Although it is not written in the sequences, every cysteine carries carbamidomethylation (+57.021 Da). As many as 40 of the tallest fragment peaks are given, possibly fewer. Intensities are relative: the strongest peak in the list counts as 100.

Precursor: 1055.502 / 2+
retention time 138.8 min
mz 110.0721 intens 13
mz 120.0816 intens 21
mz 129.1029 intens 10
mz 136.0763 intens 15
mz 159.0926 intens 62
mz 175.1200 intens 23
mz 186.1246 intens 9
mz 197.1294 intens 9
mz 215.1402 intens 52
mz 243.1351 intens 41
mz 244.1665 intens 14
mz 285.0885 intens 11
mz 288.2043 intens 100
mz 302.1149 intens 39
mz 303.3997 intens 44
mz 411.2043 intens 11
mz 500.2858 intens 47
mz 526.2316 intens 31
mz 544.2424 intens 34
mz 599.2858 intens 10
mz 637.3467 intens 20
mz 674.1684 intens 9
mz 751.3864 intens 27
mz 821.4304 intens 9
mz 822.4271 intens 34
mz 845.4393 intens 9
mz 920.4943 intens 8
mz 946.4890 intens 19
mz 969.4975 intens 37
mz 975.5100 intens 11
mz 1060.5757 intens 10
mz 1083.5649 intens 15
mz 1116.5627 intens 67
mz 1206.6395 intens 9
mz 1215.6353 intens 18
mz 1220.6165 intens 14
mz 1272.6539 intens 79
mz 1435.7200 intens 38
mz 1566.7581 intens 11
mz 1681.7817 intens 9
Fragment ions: {"175.12": "y1 +R", "288.20": "y2 +L", "500.29": "y4 +PD", "637.35": "y5 +H", "751.39": "y6 +N", "822.43": "y7 +A", "969.50": "y8 +F", "1116.56": "y9 +F", "1215.64": "y10 +V", "1272.65": "y11 +G", "1435.72": "y12 +Y", "1566.76": "y13 +M", "1681.78": "y14 +D", "243.14": "b2 +EI", "544.24": "b4 +WD", "411.20": "b3-H2O", "526.23": "b4-H2O", "215.14": "a2", "302.11": "int. WD", "110.07": "immonium H", "120.08": "immonium F", "136.08": "immonium Y", "159.09": "immonium W"}
Sequence: EIWDMYGVFFANHPDLR 0.99
Molecular formula: C99H136N24O26S
Monoisotopic mass: 2108.9778 Da
Bond coverage: 14 of 16
From protein: NADH dehydrogenase [ubiquinone] iron-sulfur protein 3, mitochondrial (ND-30, Q9VZU4)
Protein positions: 171-187
Species: Drosophila melanogaster
Precursor neutral mass: 2108.989 Da
Order not shown by the fragments: E1-I2, P14-D15

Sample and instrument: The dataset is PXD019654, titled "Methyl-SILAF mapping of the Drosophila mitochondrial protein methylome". The sample is from Drosophila melanogaster. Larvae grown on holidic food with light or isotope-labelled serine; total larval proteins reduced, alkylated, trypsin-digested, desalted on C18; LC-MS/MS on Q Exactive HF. Digestion of the proteins employed trypsin. Ions fragmented via HCD.